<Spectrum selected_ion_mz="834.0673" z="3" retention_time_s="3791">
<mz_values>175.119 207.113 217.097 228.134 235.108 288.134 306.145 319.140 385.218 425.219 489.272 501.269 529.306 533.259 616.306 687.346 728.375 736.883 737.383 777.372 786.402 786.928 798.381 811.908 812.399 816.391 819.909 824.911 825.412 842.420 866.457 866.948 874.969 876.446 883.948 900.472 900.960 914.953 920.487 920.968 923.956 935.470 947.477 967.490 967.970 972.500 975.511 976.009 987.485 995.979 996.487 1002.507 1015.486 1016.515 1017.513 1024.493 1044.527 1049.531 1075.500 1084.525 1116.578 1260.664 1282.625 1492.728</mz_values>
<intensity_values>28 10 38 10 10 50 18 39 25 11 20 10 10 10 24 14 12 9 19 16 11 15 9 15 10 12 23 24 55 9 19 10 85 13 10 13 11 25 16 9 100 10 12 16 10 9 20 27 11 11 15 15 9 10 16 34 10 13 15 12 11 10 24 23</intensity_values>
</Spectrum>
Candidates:
#1 FSAFGGSPPVTGPGSASALRS(+79.97)PTSGK: 75%
#2 something else: 25%
Assigned peaks: 489.272 y5, 996.487 y9, 777.372 y16^2, 923.956 y19^2, 967.490 y20^2, 995.979 y21^2, 1024.493 y22^2, 235.108 b2, 306.145 b3, 947.477 b10, 533.259 y10-18^2, 728.375 y16-98^2, 874.969 y19-98^2, 914.953 y19-18^2, 987.485 y21-17^2, 975.511 y22-98^2, 1015.486 y22-18^2, 217.097 b2-18, 288.134 b3-18, 207.113 a2, 976.009 y22-98^2 isotope

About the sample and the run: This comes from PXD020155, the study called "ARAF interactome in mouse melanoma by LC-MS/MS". Taxon: Mus musculus. The sample: strain: NRAS-mutated mouse melanoma cells; material: cultured melanoma cells; medium: HAM F-12 with 10% fetal bovine serum; extract: anti-ARAF immunoprecipitation, on-bead tryptic digest. The protease here was trypsin. Mass spectrometer: Q Exactive HF-X. Fragmentation method: HCD.